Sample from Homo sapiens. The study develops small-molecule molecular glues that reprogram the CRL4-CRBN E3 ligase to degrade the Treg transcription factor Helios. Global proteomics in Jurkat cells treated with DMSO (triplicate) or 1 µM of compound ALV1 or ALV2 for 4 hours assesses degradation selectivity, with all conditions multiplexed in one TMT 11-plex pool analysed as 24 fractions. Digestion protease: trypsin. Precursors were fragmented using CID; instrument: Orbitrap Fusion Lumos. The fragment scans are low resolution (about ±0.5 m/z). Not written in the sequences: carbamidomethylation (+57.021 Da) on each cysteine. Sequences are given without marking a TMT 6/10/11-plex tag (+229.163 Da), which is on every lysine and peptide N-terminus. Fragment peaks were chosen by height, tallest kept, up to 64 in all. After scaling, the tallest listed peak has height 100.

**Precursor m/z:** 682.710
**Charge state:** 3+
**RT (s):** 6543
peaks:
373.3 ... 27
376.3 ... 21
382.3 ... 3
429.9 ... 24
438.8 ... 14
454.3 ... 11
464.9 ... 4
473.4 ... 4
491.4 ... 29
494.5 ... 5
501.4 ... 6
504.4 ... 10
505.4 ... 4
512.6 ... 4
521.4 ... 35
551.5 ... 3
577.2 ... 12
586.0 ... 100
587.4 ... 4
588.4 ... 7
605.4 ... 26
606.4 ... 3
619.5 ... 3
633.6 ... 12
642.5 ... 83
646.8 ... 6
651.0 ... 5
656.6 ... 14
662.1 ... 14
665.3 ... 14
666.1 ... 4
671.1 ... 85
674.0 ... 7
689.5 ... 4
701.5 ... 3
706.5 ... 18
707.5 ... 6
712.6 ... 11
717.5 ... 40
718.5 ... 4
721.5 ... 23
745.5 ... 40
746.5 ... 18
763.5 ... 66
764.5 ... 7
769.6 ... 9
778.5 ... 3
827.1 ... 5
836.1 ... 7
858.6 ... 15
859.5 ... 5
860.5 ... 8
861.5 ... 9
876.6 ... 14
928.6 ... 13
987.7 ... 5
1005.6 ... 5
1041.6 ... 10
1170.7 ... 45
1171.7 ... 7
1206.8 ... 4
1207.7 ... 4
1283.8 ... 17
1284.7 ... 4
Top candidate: TGLSEPNLEIGTNDK (prob. 99%)
PTMs: only the fixed ones | Elemental formula: C82[13C]8H150N20[15N]2O31 | Intensity explained: 81% | Backbone bonds with an ion: 10 of 14 | From protein: NEDD4-binding protein 2 (N4BP2, Q86UW6) | Taxon: Homo sapiens | Precursor neutral mass: 2045.108 Da | Residues whose order the peaks leave open: T1-L3, S4-E5, P6-N7
Peak identities:
- 376.3: y1
- 491.4: y2
- 605.4: y3
- 706.5: y4
- 763.5: y5
- 382.3: y5^2
- 876.6: y6
- 438.8: y6^2
- 1005.6: y7
- 665.3: y10^2
- 501.4: b3
- 717.5: b5
- 928.6: b7
- 464.9: b7^2
- 1041.6: b8
- 521.4: b8^2
- 1170.7: b9
- 586.0: b9^2
- 1283.8: b10
- 642.5: b10^2
- 671.1: b11^2
- 778.5: b13^2
- 836.1: b14^2
- 587.4: y3-H2O
- 745.5: y5-H2O
- 494.5: y7-H2O^2
- 656.6: y10-H2O^2
- 577.2: b9-H2O^2
- 633.6: b10-H2O^2
- 662.1: b11-H2O^2
- 712.6: b12-H2O^2
- 769.6: b13-H2O^2
- 827.1: b14-H2O^2
- 858.6: y14^2 or y6-H2O
- 606.4: y3 M+1
- 707.5: y4 M+1
- 718.5: b5 M+1
- 746.5: y5-H2O M+1
- 1171.7: b9 M+1
- 1284.7: b10 M+1